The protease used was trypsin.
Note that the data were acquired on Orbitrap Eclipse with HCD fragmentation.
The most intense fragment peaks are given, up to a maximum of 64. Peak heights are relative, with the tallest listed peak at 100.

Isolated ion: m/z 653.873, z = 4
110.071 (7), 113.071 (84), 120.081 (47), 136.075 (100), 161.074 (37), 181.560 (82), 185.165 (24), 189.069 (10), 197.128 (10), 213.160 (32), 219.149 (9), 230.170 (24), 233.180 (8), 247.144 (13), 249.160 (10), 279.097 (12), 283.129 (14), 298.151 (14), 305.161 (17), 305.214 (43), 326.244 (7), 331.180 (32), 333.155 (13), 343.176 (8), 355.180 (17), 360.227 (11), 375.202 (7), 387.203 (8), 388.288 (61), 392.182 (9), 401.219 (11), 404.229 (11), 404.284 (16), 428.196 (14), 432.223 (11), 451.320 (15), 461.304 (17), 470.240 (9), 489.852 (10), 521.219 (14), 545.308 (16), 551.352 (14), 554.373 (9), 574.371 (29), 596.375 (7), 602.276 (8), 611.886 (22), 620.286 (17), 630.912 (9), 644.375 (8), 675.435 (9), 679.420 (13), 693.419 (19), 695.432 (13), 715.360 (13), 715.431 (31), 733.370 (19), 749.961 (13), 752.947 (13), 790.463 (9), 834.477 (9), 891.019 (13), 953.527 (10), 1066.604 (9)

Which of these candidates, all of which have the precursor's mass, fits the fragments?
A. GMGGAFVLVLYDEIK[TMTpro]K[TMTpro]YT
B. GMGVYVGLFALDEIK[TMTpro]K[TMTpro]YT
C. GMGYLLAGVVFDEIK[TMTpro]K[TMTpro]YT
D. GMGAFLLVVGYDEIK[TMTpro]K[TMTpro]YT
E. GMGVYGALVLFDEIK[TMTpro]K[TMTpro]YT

A, sequence GMGGAFVLVLYDEIK[TMTpro]K[TMTpro]YT. Totals of matched b and y ions: 12 for A, 7 for B, 7 for C, 8 for D and 7 for E.

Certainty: 99%
Fragment assignments: 120.081 is immonium F, 136.075 is immonium Y, 161.074 is a_2, 189.069 is b_2, 283.129 is y_2, 305.214 is whole tag, 326.244 is int LVL, 333.155 is int GGAF, 360.227 is int FVL, 375.202 is int GAFV, 392.182 is int LYD, 521.219 is b_6, 574.371 is y_4²⁺, 602.276 is b_7-H2O, 620.286 is b_7, 630.912 is y_5²⁺, 675.435 is int EIK[TMTpro], 695.432 is y_6²⁺, 715.360 is b_8-H2O, 715.431 is y_3, 733.370 is b_8, 752.947 is y_7²⁺, 790.463 is int DEIK[TMTpro], 834.477 is y_8²⁺, 891.019 is y_9²⁺